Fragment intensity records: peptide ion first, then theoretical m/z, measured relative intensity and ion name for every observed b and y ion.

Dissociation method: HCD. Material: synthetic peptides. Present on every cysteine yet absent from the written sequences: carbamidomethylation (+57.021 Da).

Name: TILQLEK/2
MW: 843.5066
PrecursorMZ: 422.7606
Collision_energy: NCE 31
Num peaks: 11
147.113 99 y(1)
215.139 249 b(2)
276.155 103 y(2)
315.695 16 y(5) 2+
328.223 9 b(3)
372.237 15 y(6) 2+
389.239 253 y(3)
456.282 20 b(4)
517.298 119 y(4)
630.382 999 y(5)
743.466 63 y(6)

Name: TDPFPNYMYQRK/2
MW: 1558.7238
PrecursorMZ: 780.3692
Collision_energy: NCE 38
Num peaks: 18
147.113 13 y(1)
217.082 126 b(2)
303.214 43 y(2)
314.135 110 b(3)
431.272 46 y(3)
444.723 17 y(6) 2+
461.203 23 b(4)
501.745 40 y(7) 2+
550.271 247 y(8) 2+
594.336 141 y(4)
623.805 41 y(9) 2+
672.332 7 y(10) 2+
725.376 167 y(5)
888.440 200 y(6)
1002.483 196 y(7)
1099.535 999 y(8)
1246.604 80 y(9)
1343.656 80 y(10)

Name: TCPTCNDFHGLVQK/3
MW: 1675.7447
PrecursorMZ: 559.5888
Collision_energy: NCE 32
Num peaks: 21
147.113 374 y(1)
244.166 18 y(4) 2+
262.086 699 b(2)
275.171 214 y(2)
341.206 80 y(6) 2+
359.138 54 b(3)
374.240 171 y(3)
414.740 57 y(7) 2+
472.253 15 y(8) 2+
487.324 124 y(4)
529.275 31 y(9) 2+
544.345 321 y(5)
609.290 274 y(10) 2+
659.814 349 y(11) 2+
681.404 166 y(6)
708.340 999 y(12) 2+
828.473 169 y(7)
943.500 56 y(8)
1057.542 121 y(9)
1217.573 147 y(10)
1318.621 74 y(11)

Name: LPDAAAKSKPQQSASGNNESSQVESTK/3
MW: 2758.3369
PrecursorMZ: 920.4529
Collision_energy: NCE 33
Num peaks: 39
147.113 298 y(1)
211.144 288 b(2)
248.160 341 y(2)
326.171 588 b(3)
335.193 999 y(3)
397.208 342 b(4)
464.235 935 y(4)
468.245 362 b(5)
539.282 330 b(6)
563.304 649 y(5)
667.377 180 b(7)
691.362 257 y(6)
697.375 135 b(14) 2+
740.891 63 b(15) 2+
754.409 179 b(8)
769.402 245 b(16) 2+
778.394 509 y(7)
826.424 113 b(17) 2+
865.426 862 y(8)
882.504 133 b(9)
939.427 351 y(18) 2+
947.966 187 b(19) 2+
994.469 460 y(9)
1003.475 102 y(19) 2+
1034.998 125 b(21) 2+
1046.991 166 y(20) 2+
1108.512 331 y(10)
1111.038 199 y(21) 2+
1146.557 299 y(22) 2+
1182.075 213 y(23) 2+
1217.594 195 y(24) 2+
1222.555 188 y(11)
1275.107 213 y(25) 2+
1279.576 448 y(12)
1366.608 639 y(13)
1437.645 258 y(14)
1524.677 363 y(15)
1652.736 63 y(16)
1877.847 180 y(18)

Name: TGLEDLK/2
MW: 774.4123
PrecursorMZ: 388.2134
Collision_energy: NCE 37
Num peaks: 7
147.113 999 y(1)
159.076 477 b(2)
260.197 915 y(2)
375.224 331 y(3)
504.266 226 y(4)
617.350 120 y(5)
674.372 299 y(6)

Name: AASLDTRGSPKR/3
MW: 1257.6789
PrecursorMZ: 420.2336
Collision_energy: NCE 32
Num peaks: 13
143.081 143 b(2)
175.119 175 y(1)
230.114 22 b(3)
303.214 3 y(2)
350.714 12 y(6) 2+
400.267 22 y(3)
401.238 662 y(7) 2+
458.752 186 y(8) 2+
487.299 9 y(4)
515.294 124 y(9) 2+
544.320 51 y(5)
558.810 999 y(10) 2+
594.328 328 y(11) 2+

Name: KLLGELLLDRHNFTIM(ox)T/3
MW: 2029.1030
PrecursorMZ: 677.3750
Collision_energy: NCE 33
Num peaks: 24
120.066 351 y(1)
242.186 156 b(2)
267.101 999 y(2)
355.270 113 b(3)
380.185 160 y(3)
412.292 32 b(4)
481.233 29 y(4)
518.256 28 y(8) 2+
541.334 73 b(5)
576.361 25 b(10) 2+
644.890 91 b(11) 2+
654.419 107 b(6)
701.912 246 b(12) 2+
745.395 62 y(12) 2+
767.503 54 b(7)
775.446 374 b(13) 2+
825.970 704 b(14) 2+
838.427 124 y(14) 2+
882.512 394 b(15) 2+
894.969 281 y(15) 2+
951.511 159 y(16) 2+
956.030 71 b(16) 2+
995.614 66 b(9)
1035.504 51 y(8)